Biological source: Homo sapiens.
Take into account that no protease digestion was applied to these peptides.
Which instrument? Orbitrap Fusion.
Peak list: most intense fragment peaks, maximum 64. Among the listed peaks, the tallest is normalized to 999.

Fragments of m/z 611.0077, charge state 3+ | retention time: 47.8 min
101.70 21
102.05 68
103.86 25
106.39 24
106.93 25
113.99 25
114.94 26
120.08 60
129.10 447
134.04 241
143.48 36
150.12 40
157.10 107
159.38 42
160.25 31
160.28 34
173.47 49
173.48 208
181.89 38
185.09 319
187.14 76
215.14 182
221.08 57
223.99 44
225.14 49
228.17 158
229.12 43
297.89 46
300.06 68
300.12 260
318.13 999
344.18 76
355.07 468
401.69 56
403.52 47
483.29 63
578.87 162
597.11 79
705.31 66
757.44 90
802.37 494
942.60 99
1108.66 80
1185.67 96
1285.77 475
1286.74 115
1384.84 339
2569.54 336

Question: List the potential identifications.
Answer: VKTLTGKTITLEVEPSD, very strong, 99%

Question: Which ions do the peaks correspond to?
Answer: 318.13 y3, 1285.77 b12, 1384.84 b13, 185.09 internal PS, 300.12 y3-H2O, 134.04 y1, 215.14 internal TL, 578.87 b11²⁺, 228.17 b2, 157.10 internal PS-CO, 942.60 b9, 757.44 b14²⁺, 344.18 internal TLE, 187.14 internal TL-CO, 102.05 Imm-E, 221.08 y2, 229.12 internal EV

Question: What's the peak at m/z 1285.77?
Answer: You are looking at b12 at m/z 1285.77, which corresponds to the first 12 residues (VKTLTGKTITLE), charge 1+.